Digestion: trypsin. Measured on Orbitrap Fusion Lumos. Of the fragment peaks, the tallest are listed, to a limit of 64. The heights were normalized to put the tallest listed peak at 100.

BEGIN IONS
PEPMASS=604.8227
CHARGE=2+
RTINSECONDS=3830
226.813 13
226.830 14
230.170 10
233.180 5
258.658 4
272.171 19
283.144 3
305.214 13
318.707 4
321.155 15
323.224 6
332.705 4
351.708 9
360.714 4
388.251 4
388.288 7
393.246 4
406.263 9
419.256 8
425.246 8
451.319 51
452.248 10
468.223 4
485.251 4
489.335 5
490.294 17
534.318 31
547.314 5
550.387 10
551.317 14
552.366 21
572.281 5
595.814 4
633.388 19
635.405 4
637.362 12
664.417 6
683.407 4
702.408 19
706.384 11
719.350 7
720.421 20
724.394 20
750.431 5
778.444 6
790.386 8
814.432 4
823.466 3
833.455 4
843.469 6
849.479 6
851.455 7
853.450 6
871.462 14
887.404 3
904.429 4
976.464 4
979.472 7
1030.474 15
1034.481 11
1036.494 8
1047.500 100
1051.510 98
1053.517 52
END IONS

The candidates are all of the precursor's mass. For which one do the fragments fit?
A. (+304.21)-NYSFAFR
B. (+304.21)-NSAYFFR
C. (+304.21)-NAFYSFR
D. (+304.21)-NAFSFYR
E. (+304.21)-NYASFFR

(D)

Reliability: 0.99
Explained peaks:
- y3+, 485.251
- y4+, 572.281
- y5+, 719.350
- y6+, 790.386
- b1+, 419.256
- b2+, 490.294
- b3+, 637.362
- b4+, 724.394
- b5+, 871.462
- y2-NH3+, 321.155
- y3-NH3+, 468.223
- b4-H2O+, 706.384
- b5-H2O+, 853.450
- a5+, 843.469
- parent-H2O++, 595.814
- tag ion, 305.214
Probably mixed in: (+304.21)-TQVSMFDM(+15.99)TK(+304.21) (3+, m/z 604.66): y1+ 451.319, b2+ 534.318, y2+ 552.366, b3+ 633.388, b4+ 720.421, y4+ 814.432, b5+ 851.455